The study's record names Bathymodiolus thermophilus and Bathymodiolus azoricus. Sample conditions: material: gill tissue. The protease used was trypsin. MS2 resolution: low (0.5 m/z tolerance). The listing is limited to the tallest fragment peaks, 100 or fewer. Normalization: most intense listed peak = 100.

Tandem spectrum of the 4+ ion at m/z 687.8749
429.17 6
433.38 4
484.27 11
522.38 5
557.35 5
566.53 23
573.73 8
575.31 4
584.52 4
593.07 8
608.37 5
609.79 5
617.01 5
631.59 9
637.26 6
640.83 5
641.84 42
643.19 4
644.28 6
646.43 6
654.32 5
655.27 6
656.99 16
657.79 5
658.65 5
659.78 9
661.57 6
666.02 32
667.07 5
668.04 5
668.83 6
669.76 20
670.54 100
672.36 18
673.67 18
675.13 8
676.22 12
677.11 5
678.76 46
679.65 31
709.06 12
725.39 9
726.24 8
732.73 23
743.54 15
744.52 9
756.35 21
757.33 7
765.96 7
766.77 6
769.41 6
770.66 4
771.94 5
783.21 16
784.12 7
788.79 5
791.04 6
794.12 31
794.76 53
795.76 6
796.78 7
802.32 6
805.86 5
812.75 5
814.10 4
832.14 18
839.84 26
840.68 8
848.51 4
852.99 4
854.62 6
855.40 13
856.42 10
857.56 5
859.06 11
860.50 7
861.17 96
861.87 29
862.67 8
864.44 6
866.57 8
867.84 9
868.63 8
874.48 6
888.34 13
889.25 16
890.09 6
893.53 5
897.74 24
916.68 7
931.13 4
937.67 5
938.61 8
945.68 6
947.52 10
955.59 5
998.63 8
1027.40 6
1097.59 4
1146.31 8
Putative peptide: APSINAAAYIVLDHNSGVVIAANKPDK (high, 99%)
Mods: none
Elemental formula: C122H198N34O38
Mass error: +3.6 ppm
Matched intensity: 26%
Stretches of unproven order: A1-P2, A8-L12, N15-V18, V19-I20, A22-K27
Assignments: 672.36: y6; 743.54: y7; 955.59: y9; 656.99: y13++; 484.27: y14+++; 783.21: y15++; 709.06: y20+++; 732.73: y21+++; 756.35: y22+++; 794.12: y23+++; 832.14: y24+++; 861.17: y25+++; 897.74: b18++; 725.39: y14++ or y7-H2O; 744.52: y7 13C